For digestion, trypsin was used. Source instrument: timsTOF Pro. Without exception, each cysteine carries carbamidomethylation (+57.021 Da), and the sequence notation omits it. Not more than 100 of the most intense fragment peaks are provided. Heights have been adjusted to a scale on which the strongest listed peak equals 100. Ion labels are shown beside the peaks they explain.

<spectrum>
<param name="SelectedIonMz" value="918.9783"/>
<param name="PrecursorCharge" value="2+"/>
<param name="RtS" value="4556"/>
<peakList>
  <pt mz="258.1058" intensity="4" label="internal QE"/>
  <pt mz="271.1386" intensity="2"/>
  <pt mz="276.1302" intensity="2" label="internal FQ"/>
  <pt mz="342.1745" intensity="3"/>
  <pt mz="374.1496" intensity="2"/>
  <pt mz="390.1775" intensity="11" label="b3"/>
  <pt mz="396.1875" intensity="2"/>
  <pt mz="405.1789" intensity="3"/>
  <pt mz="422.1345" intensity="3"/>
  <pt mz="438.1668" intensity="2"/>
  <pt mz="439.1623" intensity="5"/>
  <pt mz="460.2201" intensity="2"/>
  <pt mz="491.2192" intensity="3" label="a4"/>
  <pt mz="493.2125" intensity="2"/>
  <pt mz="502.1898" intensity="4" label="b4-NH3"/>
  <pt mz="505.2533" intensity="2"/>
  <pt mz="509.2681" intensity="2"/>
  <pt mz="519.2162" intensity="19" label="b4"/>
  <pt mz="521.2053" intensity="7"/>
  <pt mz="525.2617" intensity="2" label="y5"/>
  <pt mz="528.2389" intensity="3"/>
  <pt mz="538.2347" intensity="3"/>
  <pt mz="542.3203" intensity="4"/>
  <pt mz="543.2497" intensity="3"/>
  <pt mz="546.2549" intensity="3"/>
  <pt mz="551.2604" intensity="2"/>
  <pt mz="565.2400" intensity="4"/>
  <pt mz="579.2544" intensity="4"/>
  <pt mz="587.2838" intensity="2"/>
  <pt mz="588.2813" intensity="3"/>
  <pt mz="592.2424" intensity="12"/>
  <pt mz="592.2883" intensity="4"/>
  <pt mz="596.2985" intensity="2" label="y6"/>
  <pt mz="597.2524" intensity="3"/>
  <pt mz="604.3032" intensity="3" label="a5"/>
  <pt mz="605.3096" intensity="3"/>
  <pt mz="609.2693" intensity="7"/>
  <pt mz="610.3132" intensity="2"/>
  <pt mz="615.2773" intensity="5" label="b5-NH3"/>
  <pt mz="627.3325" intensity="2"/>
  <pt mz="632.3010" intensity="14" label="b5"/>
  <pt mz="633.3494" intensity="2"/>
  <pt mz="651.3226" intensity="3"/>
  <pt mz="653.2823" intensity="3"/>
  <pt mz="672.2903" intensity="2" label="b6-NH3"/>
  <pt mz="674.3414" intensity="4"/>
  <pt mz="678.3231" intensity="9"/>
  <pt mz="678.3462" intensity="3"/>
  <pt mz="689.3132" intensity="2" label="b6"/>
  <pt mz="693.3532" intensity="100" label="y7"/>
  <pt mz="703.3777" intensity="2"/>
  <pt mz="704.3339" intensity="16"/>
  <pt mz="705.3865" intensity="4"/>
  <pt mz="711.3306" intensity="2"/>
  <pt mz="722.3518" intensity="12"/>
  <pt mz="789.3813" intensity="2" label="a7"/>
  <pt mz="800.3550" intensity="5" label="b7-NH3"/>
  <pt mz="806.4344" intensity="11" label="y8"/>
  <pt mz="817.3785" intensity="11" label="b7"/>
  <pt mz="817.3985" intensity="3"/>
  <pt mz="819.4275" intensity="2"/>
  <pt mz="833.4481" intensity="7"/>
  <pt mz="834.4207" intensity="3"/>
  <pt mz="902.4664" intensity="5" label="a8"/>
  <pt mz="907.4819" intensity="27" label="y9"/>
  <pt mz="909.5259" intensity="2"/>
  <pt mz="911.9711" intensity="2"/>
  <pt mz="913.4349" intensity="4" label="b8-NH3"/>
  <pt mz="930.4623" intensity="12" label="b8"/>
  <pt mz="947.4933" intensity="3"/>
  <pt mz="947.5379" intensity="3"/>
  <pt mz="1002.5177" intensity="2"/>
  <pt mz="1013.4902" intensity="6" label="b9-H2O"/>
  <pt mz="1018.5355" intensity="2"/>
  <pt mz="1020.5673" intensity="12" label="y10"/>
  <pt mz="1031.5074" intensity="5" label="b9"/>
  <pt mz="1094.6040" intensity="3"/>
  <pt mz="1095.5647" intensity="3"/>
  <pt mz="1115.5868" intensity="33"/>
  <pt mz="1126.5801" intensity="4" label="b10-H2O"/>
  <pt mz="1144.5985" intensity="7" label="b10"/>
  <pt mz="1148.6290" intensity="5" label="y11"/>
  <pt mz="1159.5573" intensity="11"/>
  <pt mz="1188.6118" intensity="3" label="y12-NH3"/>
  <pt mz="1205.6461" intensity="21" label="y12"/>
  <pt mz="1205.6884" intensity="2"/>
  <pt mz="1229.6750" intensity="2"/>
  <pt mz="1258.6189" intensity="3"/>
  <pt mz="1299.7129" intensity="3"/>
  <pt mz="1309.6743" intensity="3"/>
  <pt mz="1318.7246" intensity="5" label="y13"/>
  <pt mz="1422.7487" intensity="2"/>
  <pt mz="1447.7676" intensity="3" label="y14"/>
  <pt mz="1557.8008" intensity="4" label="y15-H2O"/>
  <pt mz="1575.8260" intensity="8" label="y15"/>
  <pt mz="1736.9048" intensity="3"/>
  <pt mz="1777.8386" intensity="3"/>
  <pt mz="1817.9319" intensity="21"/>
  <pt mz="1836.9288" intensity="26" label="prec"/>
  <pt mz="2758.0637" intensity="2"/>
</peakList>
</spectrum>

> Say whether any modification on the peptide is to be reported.
No, there is none to report.

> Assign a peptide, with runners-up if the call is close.
NFQELGQITIPAGSFSK
Confidence in the match: near certain
Alternatives: none close
Likely interfering peptide: VNGAALTDFIQYPAVQK [z=2] - b3 (271.1386); b4 (342.1745); y6 (705.3865); y7 (833.4481); b10 (1002.5177); y11 (1309.6743); y12 (1422.7487)